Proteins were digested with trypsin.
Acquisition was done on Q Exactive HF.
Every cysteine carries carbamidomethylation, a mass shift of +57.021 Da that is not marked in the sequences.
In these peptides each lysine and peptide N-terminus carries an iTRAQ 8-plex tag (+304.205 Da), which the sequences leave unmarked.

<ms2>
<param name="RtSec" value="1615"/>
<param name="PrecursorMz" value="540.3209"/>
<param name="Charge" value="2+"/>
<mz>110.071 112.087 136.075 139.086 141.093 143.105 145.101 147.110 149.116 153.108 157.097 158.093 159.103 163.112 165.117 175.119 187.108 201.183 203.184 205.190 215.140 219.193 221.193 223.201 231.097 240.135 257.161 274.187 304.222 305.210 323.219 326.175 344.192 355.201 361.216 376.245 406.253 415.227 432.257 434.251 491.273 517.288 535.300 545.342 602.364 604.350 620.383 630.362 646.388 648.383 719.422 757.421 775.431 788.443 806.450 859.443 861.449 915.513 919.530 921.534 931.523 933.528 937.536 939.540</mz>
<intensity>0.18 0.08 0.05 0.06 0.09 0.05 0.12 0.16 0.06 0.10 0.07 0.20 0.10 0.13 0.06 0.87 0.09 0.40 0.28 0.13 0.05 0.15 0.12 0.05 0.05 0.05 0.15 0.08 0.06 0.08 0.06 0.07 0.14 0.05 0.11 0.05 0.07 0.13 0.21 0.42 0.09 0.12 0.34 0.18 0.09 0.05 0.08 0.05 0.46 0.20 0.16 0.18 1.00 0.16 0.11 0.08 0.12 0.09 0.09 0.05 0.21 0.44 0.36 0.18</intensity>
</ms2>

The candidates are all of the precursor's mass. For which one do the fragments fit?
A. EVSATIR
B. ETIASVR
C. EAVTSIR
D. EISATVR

Best fit: B
Compare the matched b and y ions: 3 for A, 11 for B, 4 for C and 5 for D.

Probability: 0.99
Ions assigned:
m/z 175.119: y1 +R
m/z 274.187: y2 +V
m/z 361.216: y3 +S
m/z 432.257: y4 +A
m/z 545.342: y5 +I
m/z 646.388: y6 +T
m/z 434.251: b1 +E
m/z 535.300: b2 +T
m/z 648.383: b3 +I
m/z 719.422: b4 +A
m/z 806.450: b5 +S
m/z 158.093: y1-NH3
m/z 257.161: y2-NH3
m/z 344.192: y3-NH3
m/z 415.227: y4-NH3
m/z 517.288: b2-H2O
m/z 788.443: b5-H2O
m/z 406.253: a1
m/z 620.383: a3
m/z 187.108: int(SV)
m/z 215.140: int(TI)
m/z 112.087: immonium R-NH3
m/z 305.210: intact tag